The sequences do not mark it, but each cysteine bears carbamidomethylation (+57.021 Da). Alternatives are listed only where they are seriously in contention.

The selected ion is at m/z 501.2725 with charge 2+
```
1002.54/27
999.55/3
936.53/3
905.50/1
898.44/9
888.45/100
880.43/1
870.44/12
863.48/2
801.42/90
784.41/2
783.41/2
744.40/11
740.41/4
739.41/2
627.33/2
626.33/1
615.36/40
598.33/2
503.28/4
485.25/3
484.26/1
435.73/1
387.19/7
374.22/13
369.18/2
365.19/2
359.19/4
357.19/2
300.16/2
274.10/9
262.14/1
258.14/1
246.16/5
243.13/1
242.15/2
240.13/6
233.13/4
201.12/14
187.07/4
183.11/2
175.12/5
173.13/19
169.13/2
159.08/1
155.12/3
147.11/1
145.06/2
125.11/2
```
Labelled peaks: y1 at 175.12; y2 at 246.16; y3 at 374.22; y5 at 615.36; y6 at 744.40; y7 at 801.42; y8 at 888.45; b2 at 201.12; b3 at 258.14; b4 at 387.19; y3-NH3 at 357.19; y4-H2O at 484.26; y4-NH3 at 485.25; y5-NH3 at 598.33; y7-H2O at 783.41; y8-H2O at 870.44; y8-H2O^2 at 435.73; b2-H2O at 183.11; b3-H2O at 240.13; b4-H2O at 369.18; a2 at 173.13; a4 at 359.19; internal SG at 145.06; internal GE-CO at 159.08; internal GE at 187.07; internal LQ at 242.15; internal EL at 243.13; internal SGE at 274.10; internal GEL at 300.16
Candidate: LSGELQQAR
Match confidence: 99%
PTMs: none
Theoretical neutral mass: 1000.5302 Da
Precursor mass error: +0.3 ppm
Matched intensity: 83%
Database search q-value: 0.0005
From protein: Nuclear cap-binding protein subunit 1 (LOC113503615, A0A7E5WMW3)
Position in protein: 660-668
Organism: Trichoplusia ni
Order not shown by the fragments: L5-Q6

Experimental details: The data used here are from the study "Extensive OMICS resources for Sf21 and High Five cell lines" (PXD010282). The study covers Spodoptera frugiperda and Trichoplusia ni. The sample: strain: High Five; material: cells; extract: tryptic peptides, high pH reversed-phase prefractionated; method: MaxQuant Andromeda peak list, HCD FTMS. Digestion: trypsin. Where isotope peaks gave a fragment's charge, it was converted to its singly charged m/z.